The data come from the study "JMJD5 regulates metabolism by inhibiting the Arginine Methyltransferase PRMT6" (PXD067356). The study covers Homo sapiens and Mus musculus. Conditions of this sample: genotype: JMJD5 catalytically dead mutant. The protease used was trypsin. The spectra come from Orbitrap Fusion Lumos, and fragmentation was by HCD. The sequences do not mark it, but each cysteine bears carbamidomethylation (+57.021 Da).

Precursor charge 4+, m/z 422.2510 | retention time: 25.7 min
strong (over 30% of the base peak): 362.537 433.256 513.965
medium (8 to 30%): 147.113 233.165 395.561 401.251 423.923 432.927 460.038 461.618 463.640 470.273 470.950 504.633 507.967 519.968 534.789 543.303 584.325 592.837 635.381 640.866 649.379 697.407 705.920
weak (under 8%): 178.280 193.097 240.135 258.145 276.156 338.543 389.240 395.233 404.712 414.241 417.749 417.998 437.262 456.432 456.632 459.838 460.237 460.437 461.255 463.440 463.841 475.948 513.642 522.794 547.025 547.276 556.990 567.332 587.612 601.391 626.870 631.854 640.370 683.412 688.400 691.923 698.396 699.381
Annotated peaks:
362.54: b9^3
513.97: b13^3
433.26: b11^3
649.38: b11^2
470.95: b12^3
147.11: y1
395.56: b10^3
534.79: b9-17^2
592.84: b10^2
640.87: b11-17^2
705.92: b12^2
543.30: b9^2
584.33: b10-17^2
697.41: b12-17^2
233.17: a2
475.95: y12^3
513.64: y13^3
258.15: y2-18
601.39: y5
418.00: precursor-17^4
417.75: precursor-18^4
389.24: y3
640.37: b11-18^2
276.16: y2
437.26: b7^2
Top candidate: FISRGRRPDVILEK (confident)
Chemical formula: C75H128N24O20
Monoisotopic mass: 1684.9737 Da
Share of listed intensity explained: 62%
Backbone bonds with an ion: 8 of 13
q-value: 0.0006
Order not shown by the fragments: S3-R7, P8-D9